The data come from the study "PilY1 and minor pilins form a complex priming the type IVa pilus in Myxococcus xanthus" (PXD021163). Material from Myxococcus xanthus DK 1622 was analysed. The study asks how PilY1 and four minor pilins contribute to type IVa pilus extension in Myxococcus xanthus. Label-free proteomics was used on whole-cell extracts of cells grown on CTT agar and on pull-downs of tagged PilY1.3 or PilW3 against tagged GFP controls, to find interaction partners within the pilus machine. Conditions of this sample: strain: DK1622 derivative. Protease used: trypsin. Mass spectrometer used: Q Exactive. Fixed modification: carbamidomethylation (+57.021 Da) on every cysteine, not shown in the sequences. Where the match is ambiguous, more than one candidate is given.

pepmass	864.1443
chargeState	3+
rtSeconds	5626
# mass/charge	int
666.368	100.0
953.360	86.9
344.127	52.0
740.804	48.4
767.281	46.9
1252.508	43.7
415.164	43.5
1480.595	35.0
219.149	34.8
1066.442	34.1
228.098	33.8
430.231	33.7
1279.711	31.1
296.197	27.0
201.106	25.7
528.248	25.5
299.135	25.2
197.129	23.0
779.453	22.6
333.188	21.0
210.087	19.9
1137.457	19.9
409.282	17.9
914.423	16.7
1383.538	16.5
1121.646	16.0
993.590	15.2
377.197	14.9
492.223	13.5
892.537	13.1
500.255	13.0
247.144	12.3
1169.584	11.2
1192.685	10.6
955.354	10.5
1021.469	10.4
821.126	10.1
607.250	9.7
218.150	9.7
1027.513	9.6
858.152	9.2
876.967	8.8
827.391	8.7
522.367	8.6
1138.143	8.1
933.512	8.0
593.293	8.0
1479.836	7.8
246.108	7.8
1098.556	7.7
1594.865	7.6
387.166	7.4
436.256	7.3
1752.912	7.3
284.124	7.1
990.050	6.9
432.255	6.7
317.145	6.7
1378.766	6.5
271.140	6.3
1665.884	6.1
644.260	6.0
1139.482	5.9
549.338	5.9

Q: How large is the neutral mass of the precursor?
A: A neutral mass of 2589.411 Da follows from (m/z − 1.00728) × 3.

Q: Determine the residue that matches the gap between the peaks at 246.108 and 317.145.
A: The peaks are 71.037 apart, matching alanine (A) with residue mass 71.037.

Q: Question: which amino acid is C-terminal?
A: Arginine (R).

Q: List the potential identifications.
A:
- ASSAPVVLLSADTVSAQTLLPHVSAR | 99%

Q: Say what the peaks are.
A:
228.098,b3-H2O
246.108,b3
296.197,int PVV
299.135,b4-H2O
317.145,b4
333.188,y3
409.282,int PVVL
432.255,y4
522.367,int PVVLL
666.368,y6
779.453,y7
858.152,prec-H2O³⁺
876.967,y17²⁺
892.537,y8
933.512,y18²⁺
990.050,y19²⁺
993.590,y9
1121.646,y10
1192.685,y11
1279.711,y12
1378.766,y13
1479.836,y14
1594.865,y15
1665.884,y16
1752.912,y17